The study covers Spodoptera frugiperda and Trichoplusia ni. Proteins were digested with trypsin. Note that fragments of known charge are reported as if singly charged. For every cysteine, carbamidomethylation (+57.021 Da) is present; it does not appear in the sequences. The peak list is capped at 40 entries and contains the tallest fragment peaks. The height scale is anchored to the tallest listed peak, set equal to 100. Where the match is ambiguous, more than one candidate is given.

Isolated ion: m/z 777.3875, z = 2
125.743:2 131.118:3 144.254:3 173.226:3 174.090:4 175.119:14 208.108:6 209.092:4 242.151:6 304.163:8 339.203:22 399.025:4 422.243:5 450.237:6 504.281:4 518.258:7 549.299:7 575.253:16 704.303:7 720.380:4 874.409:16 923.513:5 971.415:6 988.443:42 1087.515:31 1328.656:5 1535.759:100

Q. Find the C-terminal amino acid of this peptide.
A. Arginine, R.

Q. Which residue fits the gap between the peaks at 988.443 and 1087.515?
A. The distance between the peaks is 99.072, which fits the residue mass of valine (V), 99.068.

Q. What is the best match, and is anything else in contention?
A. QPLQVNGIEGGGNDR (99%)

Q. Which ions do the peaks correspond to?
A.
y10	988.443
y11	1087.515
b3	339.203
y9	874.409
y6	575.253
y1	175.119
b5-NH3	549.299
y7	704.303
b4-NH3	450.237
b2-H2O	208.108
y10-NH3	971.415
internal-LQ	242.151
y13	1328.656
b2-NH3	209.092

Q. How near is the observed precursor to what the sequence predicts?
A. The calculated value is m/z 777.3870, and the resulting error is +0.7 ppm.